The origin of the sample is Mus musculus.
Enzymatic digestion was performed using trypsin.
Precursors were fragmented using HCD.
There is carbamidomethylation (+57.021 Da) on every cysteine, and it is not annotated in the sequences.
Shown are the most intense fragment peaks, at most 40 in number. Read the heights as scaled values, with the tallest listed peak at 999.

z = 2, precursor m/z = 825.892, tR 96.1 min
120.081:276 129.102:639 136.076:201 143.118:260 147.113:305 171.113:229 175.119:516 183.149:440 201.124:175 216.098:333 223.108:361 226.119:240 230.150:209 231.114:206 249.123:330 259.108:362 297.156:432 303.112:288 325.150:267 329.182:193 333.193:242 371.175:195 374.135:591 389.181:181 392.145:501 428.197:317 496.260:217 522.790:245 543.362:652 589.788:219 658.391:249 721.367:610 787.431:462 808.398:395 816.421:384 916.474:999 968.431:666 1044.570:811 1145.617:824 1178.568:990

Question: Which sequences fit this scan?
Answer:
1) GLMGNPICSPQYWK	99%

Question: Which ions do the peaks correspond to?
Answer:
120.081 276 ?
129.102 639 y1-H2O
136.076 201 imm(Y)
143.118 260 a2
147.113 305 y1
171.113 229 b2
175.119 516 ?
183.149 440 ?
201.124 175 ?
216.098 333 ?
223.108 361 ?
226.119 240 ?
230.150 209 ?
231.114 206 ?
249.123 330 ?
259.108 362 ?
297.156 432 ?
303.112 288 internal MGN
325.150 267 ?
329.182 193 ?
333.193 242 y2
371.175 195 internal PIC
374.135 591 ?
389.181 181 internal PQY
392.145 501 ?
428.197 317 ?
496.260 217 y3
522.790 245 ?
543.362 652 ?
589.788 219 y9++
658.391 249 ?
721.367 610 y5
787.431 462 ?
808.398 395 y6
816.421 384 ?
916.474 999 ?
968.431 666 y7
1044.570 811 ?
1145.617 824 ?
1178.568 990 y9

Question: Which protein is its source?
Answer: Prostaglandin G/H synthase 2 (Ptgs2, Q05769), residues 519 to 532.

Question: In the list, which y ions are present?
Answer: y1, y2, y3, y5, y6, y7 and y9.